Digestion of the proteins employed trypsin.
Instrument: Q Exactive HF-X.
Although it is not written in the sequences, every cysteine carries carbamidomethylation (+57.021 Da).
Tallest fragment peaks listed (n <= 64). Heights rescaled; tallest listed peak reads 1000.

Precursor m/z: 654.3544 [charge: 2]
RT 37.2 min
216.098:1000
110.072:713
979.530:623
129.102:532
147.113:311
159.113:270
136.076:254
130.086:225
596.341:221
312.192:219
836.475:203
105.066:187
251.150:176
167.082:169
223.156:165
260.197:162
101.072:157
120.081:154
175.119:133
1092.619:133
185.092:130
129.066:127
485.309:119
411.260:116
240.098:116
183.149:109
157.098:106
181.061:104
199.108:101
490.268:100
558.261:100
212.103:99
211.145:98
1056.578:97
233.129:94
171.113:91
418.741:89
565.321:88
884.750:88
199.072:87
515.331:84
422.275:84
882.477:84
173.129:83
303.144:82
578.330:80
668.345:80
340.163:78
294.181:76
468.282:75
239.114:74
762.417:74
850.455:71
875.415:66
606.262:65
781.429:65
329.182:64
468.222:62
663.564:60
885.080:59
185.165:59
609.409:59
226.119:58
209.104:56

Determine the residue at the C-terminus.
K = lysine.

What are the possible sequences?
SQLPTIMDFKK
Estimated confidence: 99%
Other contenders: none in contention

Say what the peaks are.
147.11  y1
422.28  y3
668.35  y5
781.43  y6
882.48  y7
979.53  y8
490.27  y8²⁺
1092.62  y9
216.10  b2
329.18  b3
129.10  y1-H2O
130.09  y1-NH3
199.07  b2-NH3
294.18  LPT-H2O internal
312.19  LPT internal
558.26  PTIMD internal
101.07  Q immonium
120.08  F immonium

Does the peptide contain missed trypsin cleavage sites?
n = 1; after K10.